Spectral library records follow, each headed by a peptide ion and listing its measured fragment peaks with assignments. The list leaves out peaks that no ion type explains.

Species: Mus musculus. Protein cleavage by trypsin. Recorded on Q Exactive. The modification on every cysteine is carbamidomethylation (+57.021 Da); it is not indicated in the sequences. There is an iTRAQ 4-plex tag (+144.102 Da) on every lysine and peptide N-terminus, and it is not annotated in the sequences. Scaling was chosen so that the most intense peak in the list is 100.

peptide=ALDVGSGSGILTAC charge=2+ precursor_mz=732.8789
133.043 15 imm C(cam)
145.108 14 whole tag
179.049 100 y1
187.144 5 LT-CO internal
188.150 6 a1
197.129 12 LT-H2O internal
215.139 8 LT internal
216.145 8 b1
250.086 38 y2
329.231 10 b2
351.133 5 y3
416.262 23 a3
444.258 77 b3
543.327 36 b4
600.348 22 b5
687.381 14 b6
726.393 7 b7-H2O
744.403 13 b7
813.425 9 b8-H2O
831.434 15 b8
870.445 39 b9-H2O
888.456 65 b9
973.547 10 a10
1001.539 22 b10
Conf.: secure

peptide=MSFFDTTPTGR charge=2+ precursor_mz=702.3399
112.087 9 imm R-NH3
120.081 39 imm F
145.109 100 whole tag
158.093 15 y1-NH3
175.119 77 y1
232.140 17 y2
248.155 11 a1
276.149 18 b1
363.183 11 b2
413.213 33 y4-NH3
430.240 28 y4
482.255 14 a3
510.252 23 b3
521.248 8 y9^2
531.289 14 y5
632.336 80 y6
657.318 13 b4
747.362 16 y7
772.349 20 b5
855.384 12 b6-H2O
894.432 24 y8
1041.493 14 y9
1128.530 60 y10
Conf.: secure

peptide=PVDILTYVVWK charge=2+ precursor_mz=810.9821
136.076 14 imm Y
145.108 9 whole tag
159.092 14 imm W
235.144 2 YV-CO internal
237.123 2 TY-CO internal
242.162 9 b1
263.139 3 YV internal
265.118 6 TY internal
291.215 53 y1
313.235 10 a2
341.231 10 b2
360.191 6 LTY-H2O internal
364.186 5 TYV internal
378.201 3 LTY internal
443.251 2 DILT internal
456.257 100 b3
460.267 8 y2-NH3
477.295 75 y2
541.346 4 a4
569.342 40 b4
576.363 30 y3
654.431 3 a5
675.431 12 y4
682.426 27 b5
765.463 36 b6-H2O
783.474 19 b6
838.494 8 y5
918.542 5 a7
928.527 17 b7-H2O
939.542 9 y6
946.537 10 b7
1045.606 13 b8
1052.628 5 y7
1144.671 3 b9
1165.710 3 y8
Conf.: secure